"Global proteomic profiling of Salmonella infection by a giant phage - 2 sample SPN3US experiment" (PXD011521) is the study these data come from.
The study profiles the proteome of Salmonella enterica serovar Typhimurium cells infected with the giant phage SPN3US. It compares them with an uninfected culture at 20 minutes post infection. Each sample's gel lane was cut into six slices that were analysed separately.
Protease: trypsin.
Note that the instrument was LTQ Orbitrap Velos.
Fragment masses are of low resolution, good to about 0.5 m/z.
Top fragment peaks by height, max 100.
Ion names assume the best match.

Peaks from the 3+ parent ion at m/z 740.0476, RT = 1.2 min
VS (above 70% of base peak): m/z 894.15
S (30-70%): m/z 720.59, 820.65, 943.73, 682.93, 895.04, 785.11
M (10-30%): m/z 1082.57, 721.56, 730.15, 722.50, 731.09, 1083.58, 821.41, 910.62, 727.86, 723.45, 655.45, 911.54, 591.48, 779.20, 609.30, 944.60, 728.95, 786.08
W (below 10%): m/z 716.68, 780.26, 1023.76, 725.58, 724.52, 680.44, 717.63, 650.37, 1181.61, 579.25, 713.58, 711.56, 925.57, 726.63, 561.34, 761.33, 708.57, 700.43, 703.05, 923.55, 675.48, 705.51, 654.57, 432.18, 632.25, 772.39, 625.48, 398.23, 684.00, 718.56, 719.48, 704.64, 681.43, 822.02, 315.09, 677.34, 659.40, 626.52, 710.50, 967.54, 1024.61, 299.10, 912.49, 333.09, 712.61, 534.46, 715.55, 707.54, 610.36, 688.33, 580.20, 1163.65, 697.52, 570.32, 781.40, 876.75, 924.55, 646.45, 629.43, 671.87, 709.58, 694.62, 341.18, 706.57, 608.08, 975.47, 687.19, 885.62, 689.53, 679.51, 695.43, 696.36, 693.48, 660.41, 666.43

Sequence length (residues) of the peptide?
Residue count: 20.

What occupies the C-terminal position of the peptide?
The residue is arginine (R).

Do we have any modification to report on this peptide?
Yes. What should be reported: carbamidomethylation on C3.

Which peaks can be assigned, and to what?
y(13)(2+) 720.59
y(14)(2+) +E 785.11
y(15)(2+) +A 820.65
y(16)(2+) +F 894.15
y(17)(2+) +V 943.73
y(18)(2+) +C(cam) 1023.76
y(18)(3+) 682.93
y(19)(3+) +T 716.68
b(3) +ATC(cam) 333.09
b(4) +V 432.18
b(5) +F 579.25
b(6) +A 650.37
b(7)-H2O 761.33
b(7) or b(14)-H2O(2+) 779.20

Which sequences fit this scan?
  ATC(cam)VFAEPQFRPAVVEAVAR, 0.99

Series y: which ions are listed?
y13, y14, y15, y16, y17, y18 and y19.

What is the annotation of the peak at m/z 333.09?
The peak at m/z 333.09 is the ion b(3), which here means the first 3 residues (ATC), charge 1+.